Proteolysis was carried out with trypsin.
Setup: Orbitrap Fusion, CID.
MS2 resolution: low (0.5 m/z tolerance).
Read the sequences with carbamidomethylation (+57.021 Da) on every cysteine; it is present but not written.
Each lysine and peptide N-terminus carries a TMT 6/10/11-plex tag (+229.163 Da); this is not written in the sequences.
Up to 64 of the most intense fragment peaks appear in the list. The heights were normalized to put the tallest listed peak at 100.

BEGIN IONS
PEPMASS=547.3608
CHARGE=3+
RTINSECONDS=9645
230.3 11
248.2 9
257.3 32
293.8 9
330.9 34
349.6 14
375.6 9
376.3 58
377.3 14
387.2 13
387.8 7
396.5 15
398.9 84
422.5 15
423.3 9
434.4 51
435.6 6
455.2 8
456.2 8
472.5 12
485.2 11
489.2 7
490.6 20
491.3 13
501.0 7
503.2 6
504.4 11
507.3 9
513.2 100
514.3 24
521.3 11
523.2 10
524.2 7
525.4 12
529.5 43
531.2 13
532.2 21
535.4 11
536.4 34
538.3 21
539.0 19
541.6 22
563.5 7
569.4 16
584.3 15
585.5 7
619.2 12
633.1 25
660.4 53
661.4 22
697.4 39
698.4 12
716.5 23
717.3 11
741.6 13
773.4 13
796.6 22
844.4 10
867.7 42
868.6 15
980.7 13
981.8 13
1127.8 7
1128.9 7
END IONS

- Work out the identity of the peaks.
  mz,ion
376.3,y1
513.2,y2
257.3,y2^2
660.4,y3
330.9,y3^2
773.4,y4
844.4,y5
472.5,y6^2
584.3,b4
697.4,b5
349.6,b5^2
796.6,b6
398.9,b6^2
867.7,b7
434.4,b7^2
980.7,b8
491.3,b8^2
1127.8,b9
633.1,b10^2
541.6,p-H2O^3
377.3,y1 M+1
514.3,y2 M+1
661.4,y3 M+1
698.4,b5 M+1
868.6,b7 M+1

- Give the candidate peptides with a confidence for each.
  AIGLLVAIFHK (99%)

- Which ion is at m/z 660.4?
  That peak, m/z 660.4, is y3: the last 3 residues (FHK), charge 1+.

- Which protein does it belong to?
  Protein S100-A6 (S100A6, P06703), residues 8 to 18.